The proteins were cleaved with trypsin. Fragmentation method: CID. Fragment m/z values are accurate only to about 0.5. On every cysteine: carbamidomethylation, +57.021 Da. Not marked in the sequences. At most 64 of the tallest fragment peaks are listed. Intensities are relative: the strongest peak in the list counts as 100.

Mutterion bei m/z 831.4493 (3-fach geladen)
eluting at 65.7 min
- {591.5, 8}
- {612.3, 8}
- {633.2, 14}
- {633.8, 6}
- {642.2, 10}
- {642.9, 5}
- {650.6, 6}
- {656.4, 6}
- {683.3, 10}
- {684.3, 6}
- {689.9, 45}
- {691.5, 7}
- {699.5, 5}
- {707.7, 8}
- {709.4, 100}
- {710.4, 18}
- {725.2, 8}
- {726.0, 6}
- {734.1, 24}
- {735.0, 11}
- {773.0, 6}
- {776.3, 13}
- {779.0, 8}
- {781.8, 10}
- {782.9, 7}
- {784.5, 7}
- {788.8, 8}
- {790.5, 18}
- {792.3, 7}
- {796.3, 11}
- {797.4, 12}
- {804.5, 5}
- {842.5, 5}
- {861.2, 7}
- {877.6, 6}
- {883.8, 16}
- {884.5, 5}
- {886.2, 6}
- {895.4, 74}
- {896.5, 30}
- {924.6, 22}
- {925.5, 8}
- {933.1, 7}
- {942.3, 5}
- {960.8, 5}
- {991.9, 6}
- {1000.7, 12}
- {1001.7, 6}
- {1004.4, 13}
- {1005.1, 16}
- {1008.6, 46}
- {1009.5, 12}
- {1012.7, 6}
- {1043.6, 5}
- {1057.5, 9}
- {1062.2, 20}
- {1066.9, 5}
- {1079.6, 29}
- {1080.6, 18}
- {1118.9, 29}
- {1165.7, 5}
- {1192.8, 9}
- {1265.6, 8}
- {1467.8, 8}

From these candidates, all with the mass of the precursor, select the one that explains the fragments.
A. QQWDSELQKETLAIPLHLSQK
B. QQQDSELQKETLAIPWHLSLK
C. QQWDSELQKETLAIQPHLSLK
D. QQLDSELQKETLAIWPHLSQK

D = QQLDSELQKETLAIWPHLSQK. Matches (b and y ions) = 7 for A, 1 for B, 3 for C and 14 for D.

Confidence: almost certain
Assignments: {"y(6)": 709.4, "y(7)": 895.4, "y(8)": 1008.6, "y(9)": 1079.6, "y(19)²⁺": 1118.9, "y(18)²⁺": 1062.2, "y(6) iso1": 710.4, "b(14)-H2O²⁺": 790.5, "y(9) iso1": 1080.6, "y(17)²⁺": 1004.4, "y(13)²⁺": 776.3, "b(7)-NH3": 797.4, "b(17)-H2O²⁺": 1000.7, "b(7)-H2O": 796.3, "b(6)-H2O": 683.3, "y(10)": 1192.8, "b(12)²⁺": 707.7, "b(10)-H2O²⁺": 591.5, "y(5)": 612.3, "b(8)": 942.3}